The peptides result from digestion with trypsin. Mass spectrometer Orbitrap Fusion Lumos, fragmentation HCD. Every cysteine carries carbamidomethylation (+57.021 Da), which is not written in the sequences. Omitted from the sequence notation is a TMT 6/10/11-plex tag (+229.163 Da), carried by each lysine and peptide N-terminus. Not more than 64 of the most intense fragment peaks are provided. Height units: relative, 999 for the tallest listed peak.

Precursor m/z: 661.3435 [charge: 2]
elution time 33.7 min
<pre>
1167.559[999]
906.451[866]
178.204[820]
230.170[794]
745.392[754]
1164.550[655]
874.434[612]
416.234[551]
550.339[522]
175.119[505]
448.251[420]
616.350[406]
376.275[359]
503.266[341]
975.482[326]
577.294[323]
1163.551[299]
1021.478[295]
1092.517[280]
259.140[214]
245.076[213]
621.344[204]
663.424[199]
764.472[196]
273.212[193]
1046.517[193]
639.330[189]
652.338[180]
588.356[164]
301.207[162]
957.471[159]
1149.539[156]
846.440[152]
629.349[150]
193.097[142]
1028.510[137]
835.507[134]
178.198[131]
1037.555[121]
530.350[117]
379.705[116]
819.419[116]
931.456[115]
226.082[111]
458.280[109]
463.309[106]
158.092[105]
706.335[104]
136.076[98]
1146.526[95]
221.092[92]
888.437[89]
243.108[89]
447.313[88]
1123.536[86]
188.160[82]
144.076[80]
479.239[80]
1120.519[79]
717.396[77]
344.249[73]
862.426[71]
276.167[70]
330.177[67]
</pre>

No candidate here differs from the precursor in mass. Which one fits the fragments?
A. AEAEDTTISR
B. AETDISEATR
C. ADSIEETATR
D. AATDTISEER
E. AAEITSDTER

Chosen: C (ADSIEETATR). Matched b and y ions: 3 for A, 7 for B, 16 for C, 3 for D and 3 for E.

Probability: 0.99
Ion assignments:
158.09  y1-NH3+
175.12  y1+
230.17  intact tag
259.14  y2-NH3+
273.21  a1+
276.17  y2+
301.21  b1+
330.18  y3-NH3+
416.23  b2+
448.25  y4+
503.27  b3+
577.29  y5+
588.36  a4+
616.35  b4+
652.34  prec-H2O++
706.34  y6+
717.40  a5+
745.39  b5+
819.42  y7+
846.44  a6+
874.43  b6+
888.44  y8-H2O+
906.45  y8+
957.47  b7-H2O+
975.48  b7+
1021.48  y9+
1028.51  b8-H2O+
1046.52  b8+